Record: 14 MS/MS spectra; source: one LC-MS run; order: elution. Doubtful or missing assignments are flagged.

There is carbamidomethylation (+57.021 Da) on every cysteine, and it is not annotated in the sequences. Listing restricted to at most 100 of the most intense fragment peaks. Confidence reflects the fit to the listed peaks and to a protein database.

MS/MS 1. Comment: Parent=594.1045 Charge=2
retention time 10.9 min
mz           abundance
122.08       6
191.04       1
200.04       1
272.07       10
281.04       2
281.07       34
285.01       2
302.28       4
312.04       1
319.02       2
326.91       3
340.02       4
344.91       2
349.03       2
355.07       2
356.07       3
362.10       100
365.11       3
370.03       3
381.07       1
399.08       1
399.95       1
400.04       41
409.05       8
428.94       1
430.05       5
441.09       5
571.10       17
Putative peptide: no reliable match

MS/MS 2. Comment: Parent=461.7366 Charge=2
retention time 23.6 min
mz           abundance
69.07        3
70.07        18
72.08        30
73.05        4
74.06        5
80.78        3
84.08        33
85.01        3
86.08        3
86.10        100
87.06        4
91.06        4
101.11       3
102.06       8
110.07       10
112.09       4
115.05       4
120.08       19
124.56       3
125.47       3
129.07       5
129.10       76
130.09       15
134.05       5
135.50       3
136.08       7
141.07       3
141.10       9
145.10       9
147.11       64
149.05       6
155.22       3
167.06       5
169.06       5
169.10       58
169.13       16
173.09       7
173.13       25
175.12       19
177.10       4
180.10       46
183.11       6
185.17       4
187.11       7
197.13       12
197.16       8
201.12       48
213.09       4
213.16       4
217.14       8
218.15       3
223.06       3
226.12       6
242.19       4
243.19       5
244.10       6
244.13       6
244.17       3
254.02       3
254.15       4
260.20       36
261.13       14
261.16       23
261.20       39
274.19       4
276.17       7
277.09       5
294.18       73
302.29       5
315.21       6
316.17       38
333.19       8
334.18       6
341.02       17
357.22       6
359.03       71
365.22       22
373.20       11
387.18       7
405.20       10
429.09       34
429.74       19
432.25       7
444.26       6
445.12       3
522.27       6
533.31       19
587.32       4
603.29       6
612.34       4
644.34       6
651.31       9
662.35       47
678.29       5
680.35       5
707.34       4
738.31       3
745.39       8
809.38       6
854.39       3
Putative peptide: IM(+15.99)ETVASR
Match probability: 90%
Runners-up: none
Chemical formula: C37H67N11O14S
Order not shown by the fragments: A6-S7
Interpreted peaks:
72.08	immonium V
74.06	immonium T
86.10	immonium L/I
102.06	immonium E
112.09	immonium R-NH3
175.12	y1
197.13	b2-CH4SO
261.13	b2
316.17	y3-NH3
333.19	y3
373.20	y7-CH4SO^2
405.20	y7^2
429.74	p-CH4SO^2
432.25	y4
533.31	y5
644.34	y6-H2O
662.35	y6
745.39	y7-CH4SO
809.38	y7

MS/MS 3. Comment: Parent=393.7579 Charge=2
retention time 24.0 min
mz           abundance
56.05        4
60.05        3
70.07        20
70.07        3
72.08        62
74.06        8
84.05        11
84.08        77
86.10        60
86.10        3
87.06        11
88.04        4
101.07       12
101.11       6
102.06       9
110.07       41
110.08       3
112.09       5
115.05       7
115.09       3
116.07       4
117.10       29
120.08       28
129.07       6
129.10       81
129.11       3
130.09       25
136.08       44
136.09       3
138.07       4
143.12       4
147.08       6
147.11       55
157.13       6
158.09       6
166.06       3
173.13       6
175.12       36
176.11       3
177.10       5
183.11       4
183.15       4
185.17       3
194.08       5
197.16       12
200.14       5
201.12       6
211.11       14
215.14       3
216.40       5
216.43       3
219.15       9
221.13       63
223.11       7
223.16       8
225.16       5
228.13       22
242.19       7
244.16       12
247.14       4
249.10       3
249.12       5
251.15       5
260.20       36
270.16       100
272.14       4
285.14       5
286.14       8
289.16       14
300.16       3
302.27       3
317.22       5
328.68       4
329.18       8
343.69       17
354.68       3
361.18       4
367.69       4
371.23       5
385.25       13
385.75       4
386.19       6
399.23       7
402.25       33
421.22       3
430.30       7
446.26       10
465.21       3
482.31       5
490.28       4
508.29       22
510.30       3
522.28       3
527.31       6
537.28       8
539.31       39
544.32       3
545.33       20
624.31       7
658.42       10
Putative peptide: KLVGEIK
Match probability: 70%
Runners-up: none
Interpreted peaks:
72.08	immonium V
84.05	immonium E-H2O
84.08	immonium K-NH3
86.10	immonium L/I
101.11	a1
102.06	immonium E
129.10	y1-H2O
130.09	y1-NH3
147.11	y1
225.16	b2-NH3
242.19	b2
260.20	y2
286.14	internal VGE
371.23	y3-H2O
399.23	internal LVGE
446.26	y4
510.30	b5-NH3
545.33	y5
658.42	y6

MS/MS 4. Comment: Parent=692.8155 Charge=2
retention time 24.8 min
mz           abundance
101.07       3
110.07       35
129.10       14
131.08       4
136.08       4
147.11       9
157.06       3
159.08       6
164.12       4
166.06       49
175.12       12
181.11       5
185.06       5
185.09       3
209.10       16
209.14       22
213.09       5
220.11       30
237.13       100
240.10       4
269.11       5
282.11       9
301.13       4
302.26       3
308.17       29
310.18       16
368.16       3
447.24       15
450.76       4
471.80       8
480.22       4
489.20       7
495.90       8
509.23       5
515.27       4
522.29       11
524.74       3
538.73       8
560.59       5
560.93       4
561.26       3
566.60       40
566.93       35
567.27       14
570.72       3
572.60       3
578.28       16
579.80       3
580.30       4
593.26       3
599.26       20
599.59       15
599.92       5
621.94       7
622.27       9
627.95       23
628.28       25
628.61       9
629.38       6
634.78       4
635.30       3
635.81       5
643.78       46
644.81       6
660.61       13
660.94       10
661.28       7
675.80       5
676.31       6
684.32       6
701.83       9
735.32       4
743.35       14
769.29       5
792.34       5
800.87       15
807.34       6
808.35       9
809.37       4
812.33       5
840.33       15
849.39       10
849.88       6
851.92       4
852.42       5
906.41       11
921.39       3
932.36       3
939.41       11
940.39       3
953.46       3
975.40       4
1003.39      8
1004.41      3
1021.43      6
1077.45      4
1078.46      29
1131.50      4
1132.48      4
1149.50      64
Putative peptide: no confident match

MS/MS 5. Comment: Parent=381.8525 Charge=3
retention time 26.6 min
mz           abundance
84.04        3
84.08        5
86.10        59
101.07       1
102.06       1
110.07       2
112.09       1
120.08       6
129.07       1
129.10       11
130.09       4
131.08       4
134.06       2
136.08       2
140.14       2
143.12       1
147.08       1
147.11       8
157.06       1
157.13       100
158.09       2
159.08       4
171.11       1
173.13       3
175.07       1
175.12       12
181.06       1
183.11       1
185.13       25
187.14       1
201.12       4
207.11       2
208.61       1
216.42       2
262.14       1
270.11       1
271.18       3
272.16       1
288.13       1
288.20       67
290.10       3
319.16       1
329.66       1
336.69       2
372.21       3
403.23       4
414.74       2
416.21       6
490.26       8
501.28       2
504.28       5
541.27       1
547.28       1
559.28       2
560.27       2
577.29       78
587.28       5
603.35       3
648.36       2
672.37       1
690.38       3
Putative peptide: unidentified

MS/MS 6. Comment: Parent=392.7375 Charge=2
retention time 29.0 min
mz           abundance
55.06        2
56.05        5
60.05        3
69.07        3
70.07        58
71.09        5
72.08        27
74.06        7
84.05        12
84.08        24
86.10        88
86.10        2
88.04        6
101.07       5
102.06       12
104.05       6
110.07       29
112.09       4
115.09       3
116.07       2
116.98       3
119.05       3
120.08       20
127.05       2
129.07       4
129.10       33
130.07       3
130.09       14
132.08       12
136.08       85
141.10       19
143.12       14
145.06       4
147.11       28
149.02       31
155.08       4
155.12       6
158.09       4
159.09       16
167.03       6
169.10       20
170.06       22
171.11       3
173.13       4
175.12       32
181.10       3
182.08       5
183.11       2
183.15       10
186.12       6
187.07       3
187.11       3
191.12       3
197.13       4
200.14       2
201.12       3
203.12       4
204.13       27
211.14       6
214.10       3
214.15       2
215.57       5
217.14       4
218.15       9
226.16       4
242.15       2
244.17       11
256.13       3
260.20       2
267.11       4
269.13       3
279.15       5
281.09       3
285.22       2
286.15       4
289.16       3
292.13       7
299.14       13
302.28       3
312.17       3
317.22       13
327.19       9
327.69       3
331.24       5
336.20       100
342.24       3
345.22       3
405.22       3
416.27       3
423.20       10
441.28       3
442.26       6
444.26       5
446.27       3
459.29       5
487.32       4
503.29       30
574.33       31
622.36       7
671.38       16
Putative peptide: IPASLQR
Match probability: 70%
Runners-up: none
Interpreted peaks:
60.05	immonium S
70.07	immonium P
84.05	immonium Q-NH3
86.10	immonium L/I
101.07	immonium Q
112.09	immonium R-NH3
158.09	y1-NH3
175.12	y1
183.15	a2
211.14	b2
256.13	internal PAS
279.15	y5-NH3^2
286.15	y2-NH3
327.19	y6-H2O^2
336.20	y6^2
416.27	y3
503.29	y4
574.33	y5
671.38	y6

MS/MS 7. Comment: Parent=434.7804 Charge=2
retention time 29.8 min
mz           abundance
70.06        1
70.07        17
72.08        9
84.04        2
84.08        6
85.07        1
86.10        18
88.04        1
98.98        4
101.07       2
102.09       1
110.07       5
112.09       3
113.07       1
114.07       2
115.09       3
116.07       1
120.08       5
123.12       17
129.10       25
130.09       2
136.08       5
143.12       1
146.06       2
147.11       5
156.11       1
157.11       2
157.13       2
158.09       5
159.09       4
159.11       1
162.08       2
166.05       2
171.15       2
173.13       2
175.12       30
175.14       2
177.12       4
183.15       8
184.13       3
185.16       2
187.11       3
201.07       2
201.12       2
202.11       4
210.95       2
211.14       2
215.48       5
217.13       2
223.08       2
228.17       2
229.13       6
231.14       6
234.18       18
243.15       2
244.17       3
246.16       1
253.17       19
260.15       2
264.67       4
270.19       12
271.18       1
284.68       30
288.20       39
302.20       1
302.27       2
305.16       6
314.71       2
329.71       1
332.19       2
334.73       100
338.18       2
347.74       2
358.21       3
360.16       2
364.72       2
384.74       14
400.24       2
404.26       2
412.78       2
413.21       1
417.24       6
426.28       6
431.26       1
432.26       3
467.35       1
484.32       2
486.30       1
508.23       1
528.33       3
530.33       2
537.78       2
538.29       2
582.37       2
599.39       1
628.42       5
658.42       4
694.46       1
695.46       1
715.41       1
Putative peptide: unidentified

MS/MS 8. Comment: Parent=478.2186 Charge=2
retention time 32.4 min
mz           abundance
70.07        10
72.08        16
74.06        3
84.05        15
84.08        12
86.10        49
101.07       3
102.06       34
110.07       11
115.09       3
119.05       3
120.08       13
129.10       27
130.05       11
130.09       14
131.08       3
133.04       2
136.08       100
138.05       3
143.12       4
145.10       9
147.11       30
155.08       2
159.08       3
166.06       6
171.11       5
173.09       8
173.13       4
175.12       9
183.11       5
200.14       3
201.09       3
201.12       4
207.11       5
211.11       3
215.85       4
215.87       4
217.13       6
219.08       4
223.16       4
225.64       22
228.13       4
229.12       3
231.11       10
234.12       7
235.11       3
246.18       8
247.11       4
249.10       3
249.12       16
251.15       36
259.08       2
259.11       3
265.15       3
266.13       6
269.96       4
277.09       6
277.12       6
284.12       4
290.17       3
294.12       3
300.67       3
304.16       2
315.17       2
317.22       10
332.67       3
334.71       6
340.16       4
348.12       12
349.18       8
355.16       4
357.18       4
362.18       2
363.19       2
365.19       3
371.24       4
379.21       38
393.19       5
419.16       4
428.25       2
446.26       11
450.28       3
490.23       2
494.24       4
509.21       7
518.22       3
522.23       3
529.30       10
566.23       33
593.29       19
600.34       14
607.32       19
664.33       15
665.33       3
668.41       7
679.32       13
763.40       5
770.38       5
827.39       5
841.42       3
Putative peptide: EFLGCSSR
Match probability: 70%
Runners-up: none
Interpreted peaks:
84.05	immonium E-H2O
86.10	immonium L/I
102.06	a1
120.08	immonium F
133.04	immonium C(cam)
175.12	y1
249.12	a2
259.11	b2-H2O
277.12	b2
340.16	y6^2
349.18	y3
509.21	y4
566.23	y5
679.32	y6
Another precursor seems to contribute: LHQVEYAM(+15.99)EAVK, charge 3, m/z 478.57; its peaks: y1 147.11, y2 246.18, b2 251.15, y3 317.22, b3 379.21, y4 446.26, y5 593.29, b5 607.32, y6 664.33, b6 770.38, y7 827.39, b7 841.42

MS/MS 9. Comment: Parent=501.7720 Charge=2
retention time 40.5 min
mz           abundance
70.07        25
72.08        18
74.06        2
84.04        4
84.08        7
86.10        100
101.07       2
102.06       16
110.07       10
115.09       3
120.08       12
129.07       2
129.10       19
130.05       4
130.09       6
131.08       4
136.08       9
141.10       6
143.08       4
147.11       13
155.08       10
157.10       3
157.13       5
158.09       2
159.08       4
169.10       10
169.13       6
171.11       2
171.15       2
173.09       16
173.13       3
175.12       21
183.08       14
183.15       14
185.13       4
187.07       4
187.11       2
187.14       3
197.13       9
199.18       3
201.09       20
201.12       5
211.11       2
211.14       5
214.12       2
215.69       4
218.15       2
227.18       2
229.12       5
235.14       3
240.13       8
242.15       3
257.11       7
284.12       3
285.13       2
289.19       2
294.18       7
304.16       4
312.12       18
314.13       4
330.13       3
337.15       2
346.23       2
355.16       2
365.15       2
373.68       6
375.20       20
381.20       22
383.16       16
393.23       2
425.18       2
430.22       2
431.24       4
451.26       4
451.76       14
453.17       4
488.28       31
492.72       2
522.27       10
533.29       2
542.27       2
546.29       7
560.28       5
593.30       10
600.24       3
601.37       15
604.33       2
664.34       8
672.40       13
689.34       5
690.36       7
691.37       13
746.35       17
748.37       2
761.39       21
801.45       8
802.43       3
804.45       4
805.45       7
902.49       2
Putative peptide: EAEALLAER as its M+1 isotope
Match probability: 90%
Runners-up: none
Chemical formula: C42H72N12O16
Order not shown by the fragments: E1-A2
Interpreted peaks:
84.04	immonium E-H2O
86.10	immonium L/I
102.06	a1
158.09	y1-NH3
173.09	a2
175.12	y1
183.08	b2-H2O
201.09	b2
304.16	y2
312.12	b3-H2O
330.13	b3
375.20	y3
383.16	b4-H2O
488.28	y4
601.37	y5
672.40	y6
801.45	y7

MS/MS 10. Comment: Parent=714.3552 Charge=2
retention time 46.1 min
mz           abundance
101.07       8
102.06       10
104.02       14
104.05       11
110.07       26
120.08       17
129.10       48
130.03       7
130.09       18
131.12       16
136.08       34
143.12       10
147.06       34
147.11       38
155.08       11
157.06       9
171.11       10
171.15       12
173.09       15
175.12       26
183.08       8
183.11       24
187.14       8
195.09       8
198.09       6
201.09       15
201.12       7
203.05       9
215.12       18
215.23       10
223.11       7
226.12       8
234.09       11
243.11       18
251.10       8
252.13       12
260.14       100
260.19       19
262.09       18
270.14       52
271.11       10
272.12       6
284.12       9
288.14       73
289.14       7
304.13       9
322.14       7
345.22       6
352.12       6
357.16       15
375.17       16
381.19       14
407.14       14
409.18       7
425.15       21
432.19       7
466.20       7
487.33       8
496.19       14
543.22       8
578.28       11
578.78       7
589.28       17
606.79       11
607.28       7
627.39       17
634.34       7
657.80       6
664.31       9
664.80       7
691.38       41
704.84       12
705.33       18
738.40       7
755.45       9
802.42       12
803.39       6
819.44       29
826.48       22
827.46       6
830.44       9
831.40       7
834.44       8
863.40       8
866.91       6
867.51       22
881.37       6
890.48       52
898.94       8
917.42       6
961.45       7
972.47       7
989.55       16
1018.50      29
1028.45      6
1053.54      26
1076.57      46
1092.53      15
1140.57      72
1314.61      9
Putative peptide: unidentified

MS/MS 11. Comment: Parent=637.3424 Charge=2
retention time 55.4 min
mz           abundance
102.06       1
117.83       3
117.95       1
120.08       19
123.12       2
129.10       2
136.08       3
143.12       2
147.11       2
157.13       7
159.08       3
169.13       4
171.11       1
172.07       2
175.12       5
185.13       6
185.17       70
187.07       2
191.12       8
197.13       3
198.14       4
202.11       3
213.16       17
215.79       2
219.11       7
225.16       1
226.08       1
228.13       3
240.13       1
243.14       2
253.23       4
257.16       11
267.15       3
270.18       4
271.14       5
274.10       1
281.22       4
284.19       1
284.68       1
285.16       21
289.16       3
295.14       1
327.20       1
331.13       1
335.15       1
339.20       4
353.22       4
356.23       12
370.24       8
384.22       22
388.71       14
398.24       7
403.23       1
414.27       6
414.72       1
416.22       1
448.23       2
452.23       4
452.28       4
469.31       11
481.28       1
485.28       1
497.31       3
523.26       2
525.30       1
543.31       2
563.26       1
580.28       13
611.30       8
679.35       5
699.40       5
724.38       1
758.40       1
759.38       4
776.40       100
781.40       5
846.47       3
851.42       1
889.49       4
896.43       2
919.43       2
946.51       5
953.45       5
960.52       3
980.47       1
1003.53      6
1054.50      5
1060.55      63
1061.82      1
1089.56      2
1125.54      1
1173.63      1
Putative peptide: ALENFGVEPAVK
Match probability: 90%
Runners-up: none
Chemical formula: C58H92N14O18
Order not shown by the fragments: A1-L2, G6-V7, P9-V11
Interpreted peaks:
102.06	immonium E
120.08	immonium F
129.10	y1-H2O
147.11	y1
157.13	a2
185.13	b2
414.27	y4
525.30	y5-H2O
543.31	y5
699.40	y7
846.47	y8
960.52	y9
1089.56	y10
Another precursor seems to contribute: VIGGGLPVGAYGGR, charge 2, m/z 636.86; its peaks: y1 175.12, b2 213.16, b3 270.18, y3 289.16, b4 327.20, b5 384.22, b6 497.31, y5 523.26, y6 580.28, y7 679.35, y8 776.40, y9 889.49, y10 946.51, y11 1003.53, y12 1060.55, y13 1173.63

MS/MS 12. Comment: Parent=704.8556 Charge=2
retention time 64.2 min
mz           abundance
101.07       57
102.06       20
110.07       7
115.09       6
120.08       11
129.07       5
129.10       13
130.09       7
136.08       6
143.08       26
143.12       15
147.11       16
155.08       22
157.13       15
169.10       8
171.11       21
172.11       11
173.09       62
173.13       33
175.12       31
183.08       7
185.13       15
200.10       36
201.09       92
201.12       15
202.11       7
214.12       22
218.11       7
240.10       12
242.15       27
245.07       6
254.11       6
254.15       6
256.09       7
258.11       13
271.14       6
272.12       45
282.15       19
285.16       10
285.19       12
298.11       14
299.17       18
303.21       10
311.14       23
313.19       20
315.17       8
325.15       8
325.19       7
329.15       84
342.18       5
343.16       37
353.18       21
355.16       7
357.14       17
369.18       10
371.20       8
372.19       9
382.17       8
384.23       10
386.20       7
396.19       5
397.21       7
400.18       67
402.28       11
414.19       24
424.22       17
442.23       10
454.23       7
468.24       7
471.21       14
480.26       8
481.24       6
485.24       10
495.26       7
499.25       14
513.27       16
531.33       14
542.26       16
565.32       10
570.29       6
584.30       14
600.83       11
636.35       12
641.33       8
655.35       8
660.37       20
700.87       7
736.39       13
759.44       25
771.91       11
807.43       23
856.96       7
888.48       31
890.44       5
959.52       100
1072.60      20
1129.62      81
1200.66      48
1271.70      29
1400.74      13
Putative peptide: no reliable match
Seems to contain ions of: AEQAVAAAEAAGIAEVEEVKR, charge 3, m/z 704.70; its peaks: y1 175.12, b2 201.09, y2 303.21, b3 329.15, b4 400.18, y3 402.28, b5 499.25, y4 531.33, b6 570.29, b7 641.33, y5 660.37, y6 759.44, y7 888.48, y8 959.52, y9 1072.60, y10 1129.62, y11 1200.66, y12 1271.70, y13 1400.74

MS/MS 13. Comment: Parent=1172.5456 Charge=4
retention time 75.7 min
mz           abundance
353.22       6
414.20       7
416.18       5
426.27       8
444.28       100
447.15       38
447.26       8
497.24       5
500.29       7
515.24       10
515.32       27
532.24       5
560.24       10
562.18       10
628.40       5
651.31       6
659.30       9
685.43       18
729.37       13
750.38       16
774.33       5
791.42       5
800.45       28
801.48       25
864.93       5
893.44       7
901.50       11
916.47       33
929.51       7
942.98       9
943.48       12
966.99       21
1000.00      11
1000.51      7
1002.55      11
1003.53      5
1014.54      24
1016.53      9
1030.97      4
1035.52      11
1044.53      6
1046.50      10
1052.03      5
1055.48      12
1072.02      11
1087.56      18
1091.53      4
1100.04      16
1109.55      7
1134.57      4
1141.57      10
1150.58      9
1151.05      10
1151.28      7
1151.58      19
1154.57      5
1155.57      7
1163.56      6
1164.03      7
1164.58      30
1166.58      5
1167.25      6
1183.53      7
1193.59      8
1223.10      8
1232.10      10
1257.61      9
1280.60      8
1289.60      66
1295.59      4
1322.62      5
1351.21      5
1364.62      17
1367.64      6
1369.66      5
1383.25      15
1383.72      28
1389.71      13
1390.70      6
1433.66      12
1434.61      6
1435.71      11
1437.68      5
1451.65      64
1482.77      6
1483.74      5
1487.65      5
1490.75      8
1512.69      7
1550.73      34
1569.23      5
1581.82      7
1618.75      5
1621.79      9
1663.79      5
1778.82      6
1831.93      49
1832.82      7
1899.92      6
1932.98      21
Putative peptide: not identified

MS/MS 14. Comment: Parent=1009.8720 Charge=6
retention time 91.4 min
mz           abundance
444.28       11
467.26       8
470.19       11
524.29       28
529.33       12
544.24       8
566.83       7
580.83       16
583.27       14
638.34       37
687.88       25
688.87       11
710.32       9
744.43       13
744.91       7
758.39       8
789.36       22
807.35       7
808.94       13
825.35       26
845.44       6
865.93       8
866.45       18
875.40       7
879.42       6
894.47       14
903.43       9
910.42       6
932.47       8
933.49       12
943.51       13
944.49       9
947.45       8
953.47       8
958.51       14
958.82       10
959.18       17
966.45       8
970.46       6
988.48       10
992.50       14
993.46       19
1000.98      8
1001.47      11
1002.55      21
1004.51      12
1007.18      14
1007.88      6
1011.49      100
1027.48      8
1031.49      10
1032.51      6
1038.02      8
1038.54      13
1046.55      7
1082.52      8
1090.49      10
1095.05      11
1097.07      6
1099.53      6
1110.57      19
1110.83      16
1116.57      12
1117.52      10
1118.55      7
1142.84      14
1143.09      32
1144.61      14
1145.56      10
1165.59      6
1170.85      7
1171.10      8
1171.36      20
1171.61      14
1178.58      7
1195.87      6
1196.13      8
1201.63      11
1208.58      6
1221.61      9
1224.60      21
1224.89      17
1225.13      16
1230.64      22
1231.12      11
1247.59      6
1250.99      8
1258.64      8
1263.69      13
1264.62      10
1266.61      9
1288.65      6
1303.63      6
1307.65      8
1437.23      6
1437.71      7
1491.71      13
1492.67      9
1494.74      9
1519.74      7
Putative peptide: no confident match

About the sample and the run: The sample was prepared from Ectocarpus siliculosus. Conditions of this sample: strain: Ec32; material: histones from isolated nuclei; extract: acid-extracted histones, SDS-PAGE gel band, protease digest. Cleaved with trypsin. How were the spectra acquired? On Q Exactive HF-X, using HCD.